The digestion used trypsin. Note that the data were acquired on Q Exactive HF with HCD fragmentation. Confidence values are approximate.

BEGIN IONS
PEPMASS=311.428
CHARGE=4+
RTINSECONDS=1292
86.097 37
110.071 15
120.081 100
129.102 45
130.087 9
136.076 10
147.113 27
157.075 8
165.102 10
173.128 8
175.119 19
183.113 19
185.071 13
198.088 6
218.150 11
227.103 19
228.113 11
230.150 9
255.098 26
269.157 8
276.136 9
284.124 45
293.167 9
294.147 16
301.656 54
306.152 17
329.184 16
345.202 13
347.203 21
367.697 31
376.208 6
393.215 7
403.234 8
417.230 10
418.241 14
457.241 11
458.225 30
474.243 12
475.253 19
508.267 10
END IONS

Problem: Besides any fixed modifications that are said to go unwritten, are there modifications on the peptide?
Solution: Yes, it bears oxidation on M9.

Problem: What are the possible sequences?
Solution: KKIEHDVVM[+15.9949]K
ID confidence: almost certain

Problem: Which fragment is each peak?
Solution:
mz,ion
86.097,immonium L/I
110.071,immonium H
129.102,b2++
130.087,y1-NH3+
147.113,y1+
230.150,y2-CH4SO+
276.136,y2-H2O+
294.147,y2+
367.697,b6-NH3++
376.208,b6++
393.215,y3+
417.230,b7-NH3++

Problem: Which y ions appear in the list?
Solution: y1, y2 and y3.

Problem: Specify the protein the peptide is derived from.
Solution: Leydig cell tumor 10 kDa protein homolog (C19orf53, Q9UNZ5), residues 59 to 68.